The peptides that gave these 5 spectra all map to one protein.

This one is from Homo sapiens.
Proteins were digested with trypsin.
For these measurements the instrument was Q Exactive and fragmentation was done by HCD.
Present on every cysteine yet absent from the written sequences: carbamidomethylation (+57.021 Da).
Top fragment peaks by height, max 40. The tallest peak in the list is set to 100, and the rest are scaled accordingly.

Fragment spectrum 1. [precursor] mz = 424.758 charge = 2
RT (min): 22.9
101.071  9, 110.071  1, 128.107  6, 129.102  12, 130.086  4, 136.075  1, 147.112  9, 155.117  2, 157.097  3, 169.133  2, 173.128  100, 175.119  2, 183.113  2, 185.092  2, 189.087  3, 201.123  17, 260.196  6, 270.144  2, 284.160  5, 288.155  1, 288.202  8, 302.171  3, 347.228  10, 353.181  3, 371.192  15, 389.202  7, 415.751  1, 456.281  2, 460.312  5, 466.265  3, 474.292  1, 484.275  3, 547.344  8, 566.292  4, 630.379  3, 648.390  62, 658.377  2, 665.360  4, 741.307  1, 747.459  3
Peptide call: TVTSLSIK - 99%
Explained peaks: y1 = 147.11, y2 = 260.20, y3 = 347.23, y4 = 460.31, y5 = 547.34, y6 = 648.39, y7 = 747.46, b2 = 201.12, b3 = 302.17, b4 = 389.20, y1-H2O = 129.10, y1-NH3 = 130.09, y6-H2O = 630.38, b2-H2O = 183.11, b3-H2O = 284.16, b4-H2O = 371.19, b5-H2O = 484.28, a2 = 173.13, prec-H2O++ = 415.75, int. TS = 189.09, int. VTS-H2O = 270.14, int. VTS = 288.16

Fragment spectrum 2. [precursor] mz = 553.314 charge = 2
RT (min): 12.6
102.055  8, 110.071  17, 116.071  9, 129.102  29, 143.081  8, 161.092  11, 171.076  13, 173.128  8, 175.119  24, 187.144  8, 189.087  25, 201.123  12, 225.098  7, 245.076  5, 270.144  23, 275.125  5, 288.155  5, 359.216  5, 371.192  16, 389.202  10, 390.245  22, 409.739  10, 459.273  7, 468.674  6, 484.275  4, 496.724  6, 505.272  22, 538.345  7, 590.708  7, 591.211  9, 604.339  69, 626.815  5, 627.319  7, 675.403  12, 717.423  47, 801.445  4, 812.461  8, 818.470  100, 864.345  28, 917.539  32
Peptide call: STVTIVDSKR - 99%
Explained peaks: y1 = 175.12, y3 = 390.25, y4 = 505.27, y5 = 604.34, y6 = 717.42, y6++ = 359.22, y7 = 818.47, y7++ = 409.74, y8 = 917.54, y8++ = 459.27, b2 = 189.09, b3 = 288.16, b4 = 389.20, y7-NH3 = 801.45, b2-H2O = 171.08, b3-H2O = 270.14, b4-H2O = 371.19, b5-H2O = 484.28, a2 = 161.09, int. TV-CO = 173.13, int. TV = 201.12

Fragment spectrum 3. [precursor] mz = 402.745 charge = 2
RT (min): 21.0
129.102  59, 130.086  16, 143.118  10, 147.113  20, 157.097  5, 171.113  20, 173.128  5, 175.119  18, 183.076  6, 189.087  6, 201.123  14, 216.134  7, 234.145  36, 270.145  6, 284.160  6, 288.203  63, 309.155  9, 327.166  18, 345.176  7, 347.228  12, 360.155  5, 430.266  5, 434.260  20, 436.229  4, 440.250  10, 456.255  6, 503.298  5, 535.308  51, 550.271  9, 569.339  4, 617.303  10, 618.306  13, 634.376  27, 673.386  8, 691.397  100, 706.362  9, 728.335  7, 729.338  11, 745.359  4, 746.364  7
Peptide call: LGVTSISK - 99%
Explained peaks: y1 = 147.11, y2 = 234.15, y3 = 347.23, y4 = 434.26, y5 = 535.31, y6 = 634.38, y7 = 691.40, b2 = 171.11, y1-H2O = 129.10, y1-NH3 = 130.09, y2-H2O = 216.13, y7-H2O = 673.39, b5-H2O = 440.25, a2 = 143.12, int. GV = 157.10, int. VT-CO = 173.13, int. TS = 189.09, int. VT = 201.12, int. GVTS = 345.18

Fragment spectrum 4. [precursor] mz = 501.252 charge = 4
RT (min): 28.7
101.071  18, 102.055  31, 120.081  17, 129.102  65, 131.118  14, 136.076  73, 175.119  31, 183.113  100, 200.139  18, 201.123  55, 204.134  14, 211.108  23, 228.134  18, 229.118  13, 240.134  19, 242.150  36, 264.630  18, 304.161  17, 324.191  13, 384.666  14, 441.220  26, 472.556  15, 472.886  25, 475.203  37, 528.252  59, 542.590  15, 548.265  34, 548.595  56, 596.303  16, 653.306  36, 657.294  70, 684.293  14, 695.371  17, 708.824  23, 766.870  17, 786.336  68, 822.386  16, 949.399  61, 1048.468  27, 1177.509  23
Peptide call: EVIQVQKEVYEESHER - 99%
Explained peaks: y1 = 175.12, y2 = 304.16, y3 = 441.22, y4 = 528.25, y4++ = 264.63, y5 = 657.29, y6 = 786.34, y7 = 949.40, y7++ = 475.20, y8 = 1048.47, y9 = 1177.51, y10++ = 653.31, y12++ = 766.87, b2 = 229.12, y6-H2O++ = 384.67, y11-NH3++ = 708.82, y13-NH3++ = 822.39, b2-H2O = 211.11, b3-H2O = 324.19, a1 = 102.06, a2 = 201.12, int. QV-CO = 200.14, int. QV = 228.13, int. IQ = 242.15, imm. Q = 101.07, imm. Y = 136.08

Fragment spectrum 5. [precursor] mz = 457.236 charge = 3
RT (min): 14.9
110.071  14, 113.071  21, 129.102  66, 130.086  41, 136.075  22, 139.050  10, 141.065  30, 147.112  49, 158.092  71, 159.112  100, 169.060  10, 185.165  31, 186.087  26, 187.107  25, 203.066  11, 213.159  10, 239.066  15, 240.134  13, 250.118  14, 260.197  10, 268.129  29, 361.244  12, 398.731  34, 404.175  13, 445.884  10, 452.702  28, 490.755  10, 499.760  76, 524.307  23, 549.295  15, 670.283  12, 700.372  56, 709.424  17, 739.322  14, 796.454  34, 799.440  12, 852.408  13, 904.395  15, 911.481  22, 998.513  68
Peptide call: NASVSDSGKYTIK - 99%
Explained peaks: y1 = 147.11, y2 = 260.20, y3 = 361.24, y4 = 524.31, y6 = 709.42, y7 = 796.45, y7++ = 398.73, y8 = 911.48, y9 = 998.51, y9++ = 499.76, y10++ = 549.30, b2 = 186.09, y1-H2O = 129.10, y1-NH3 = 130.09, y9-H2O++ = 490.76, b2-NH3 = 169.06, a2 = 158.09, int. SV-CO = 159.11, int. SV = 187.11, int. SD = 203.07, imm. Y = 136.08

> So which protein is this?
Titin (TTN, Q8WZ42).